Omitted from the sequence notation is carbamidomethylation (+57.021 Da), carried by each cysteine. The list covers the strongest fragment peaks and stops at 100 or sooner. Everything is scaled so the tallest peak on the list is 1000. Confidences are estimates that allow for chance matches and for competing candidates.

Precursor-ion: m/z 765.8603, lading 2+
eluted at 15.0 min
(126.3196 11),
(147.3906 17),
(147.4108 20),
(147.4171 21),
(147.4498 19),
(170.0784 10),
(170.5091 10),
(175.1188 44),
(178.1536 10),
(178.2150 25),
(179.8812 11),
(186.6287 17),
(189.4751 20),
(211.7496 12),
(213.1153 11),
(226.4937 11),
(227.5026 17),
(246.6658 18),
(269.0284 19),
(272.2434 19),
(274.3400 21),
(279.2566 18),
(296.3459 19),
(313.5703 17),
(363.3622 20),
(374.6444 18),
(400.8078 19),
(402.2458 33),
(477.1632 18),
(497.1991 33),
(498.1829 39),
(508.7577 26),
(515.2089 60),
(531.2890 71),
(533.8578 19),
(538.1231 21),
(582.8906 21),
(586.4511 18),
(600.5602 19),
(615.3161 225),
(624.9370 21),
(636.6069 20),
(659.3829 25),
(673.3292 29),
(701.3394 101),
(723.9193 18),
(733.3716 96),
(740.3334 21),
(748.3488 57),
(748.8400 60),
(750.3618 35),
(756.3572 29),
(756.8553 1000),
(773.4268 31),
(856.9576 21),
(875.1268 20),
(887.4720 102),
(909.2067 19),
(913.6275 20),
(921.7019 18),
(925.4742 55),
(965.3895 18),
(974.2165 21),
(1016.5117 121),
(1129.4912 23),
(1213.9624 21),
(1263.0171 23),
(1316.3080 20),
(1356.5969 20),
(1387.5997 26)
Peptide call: EGDNVENNKENLR
Conf.: high
Alternatives: none
Modifications: none
Formula: C60H99N21O26
Theoretical neutral mass: 1529.7070 Da
Order not fixed by the main ion series: G2-D3, N4-V5, N11-L12
Peak annotations: 756.8553: precursor-H2O++, 615.3161: y10++, 1016.5117: y8, 887.4720: y7, 701.3394: y12++, 531.2890: y4, 515.2089: b5, 175.1188: y1, 498.1829: b5-NH3, 402.2458: y3, 497.1991: b5-H2O, 773.4268: y6, 508.7577: y8++, 659.3829: y5, 1356.5969: b12

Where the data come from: Experimental condition: run type: standard. Fragmentation by HCD. The peptides are synthetic standards.